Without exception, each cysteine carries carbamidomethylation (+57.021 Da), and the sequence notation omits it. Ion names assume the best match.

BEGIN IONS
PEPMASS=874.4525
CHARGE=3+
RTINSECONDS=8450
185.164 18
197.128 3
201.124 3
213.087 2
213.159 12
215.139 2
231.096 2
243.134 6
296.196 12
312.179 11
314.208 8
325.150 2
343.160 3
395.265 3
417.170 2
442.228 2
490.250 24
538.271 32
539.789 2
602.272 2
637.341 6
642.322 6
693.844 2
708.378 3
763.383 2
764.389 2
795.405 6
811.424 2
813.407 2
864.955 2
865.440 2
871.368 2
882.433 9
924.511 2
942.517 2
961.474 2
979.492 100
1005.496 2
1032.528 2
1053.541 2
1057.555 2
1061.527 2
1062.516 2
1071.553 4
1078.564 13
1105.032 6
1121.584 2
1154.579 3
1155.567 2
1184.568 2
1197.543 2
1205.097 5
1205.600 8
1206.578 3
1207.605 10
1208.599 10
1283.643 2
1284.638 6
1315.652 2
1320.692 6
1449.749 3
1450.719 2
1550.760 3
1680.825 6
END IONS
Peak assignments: 312.179 y2+ +HR, 538.271 y4+ +PE, 637.341 y5+ +V, 708.378 y6+ +A, 795.405 y7+ +S, 882.433 y8+ +S, 979.492 y9+ +P, 490.250 y9++, 1078.564 y10+ +V, 539.789 y10++, 1207.605 y11+ +E, 1320.692 y12+ +I, 1449.749 y13+ +E, 1550.760 y14+ +T, 1061.527 y19++, 1105.032 y20++ +S, 1154.579 y21++ +V, 1205.097 y22++ +T, 213.159 b2+ +VL, 314.208 b3+ +T, 942.517 b9+, 1071.553 b10+ +E, 961.474 y9-H2O+, 296.196 b3-H2O+, 395.265 b4-H2O+, 811.424 b8-H2O+, 924.511 b9-H2O+, 1053.541 b10-H2O+, 1155.567 b11-NH3+, 1283.643 b12-H2O+, 1284.638 b12-NH3+, 185.164 a2+, 197.128 int VP, 201.124 int TV, 213.087 int ET-H2O, 215.139 int LT, 231.096 int ET, 243.134 int IE, 343.160 int PSSA, 417.170 int SNSQ, 442.228 int PSSAV, 1205.600 y22++ isotope, 1208.599 y11+ isotope
Sequences that fit:
1) VLTVSNSQIETEIEVPSSAVPEHR, probability 99%
Mods: none; Calculated monoisotopic mass: 2620.3344 Da; Protein: Transcription factor TFIIIB component B'' homolog (BDP1, A6H8Y1); Taxon: Homo sapiens; Measured neutral mass: 2620.336 Da

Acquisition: The sample comes from Homo sapiens. enzyme=trypsin. Acquired with HCD fragmentation.